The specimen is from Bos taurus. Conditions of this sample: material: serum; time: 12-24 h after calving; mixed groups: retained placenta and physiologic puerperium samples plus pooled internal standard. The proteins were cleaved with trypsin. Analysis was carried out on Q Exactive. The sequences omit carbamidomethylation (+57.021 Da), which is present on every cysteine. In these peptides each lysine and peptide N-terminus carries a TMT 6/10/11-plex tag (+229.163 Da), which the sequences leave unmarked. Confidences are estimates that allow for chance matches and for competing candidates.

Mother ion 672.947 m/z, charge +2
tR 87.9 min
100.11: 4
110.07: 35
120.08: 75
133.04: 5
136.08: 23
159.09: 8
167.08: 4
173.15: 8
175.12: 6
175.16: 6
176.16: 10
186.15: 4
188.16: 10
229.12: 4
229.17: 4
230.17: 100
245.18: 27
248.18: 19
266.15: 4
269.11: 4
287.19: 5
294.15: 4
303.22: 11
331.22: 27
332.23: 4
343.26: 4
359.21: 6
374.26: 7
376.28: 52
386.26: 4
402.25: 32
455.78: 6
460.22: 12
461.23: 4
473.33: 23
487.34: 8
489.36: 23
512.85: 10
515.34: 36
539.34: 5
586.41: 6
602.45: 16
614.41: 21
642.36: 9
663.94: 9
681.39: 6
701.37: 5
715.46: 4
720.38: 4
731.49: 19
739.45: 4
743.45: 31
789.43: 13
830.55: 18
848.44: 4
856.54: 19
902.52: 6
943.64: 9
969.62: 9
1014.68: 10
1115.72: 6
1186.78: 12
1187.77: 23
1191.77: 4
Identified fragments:
230.17 tag ion
376.28 y_1
515.34 b_3
402.25 b_2
743.45 b_5
489.36 y_2
856.54 b_6
830.55 y_5
602.45 y_3
969.62 b_7
943.64 y_6
663.94 precursor-H2O++
487.34 a_3
374.26 a_2
715.46 a_5
Shortlist:
1) ATILDIIK - low, 55%
2) TAILDIIK - low, 40%
The order of two neighbouring residues is in doubt.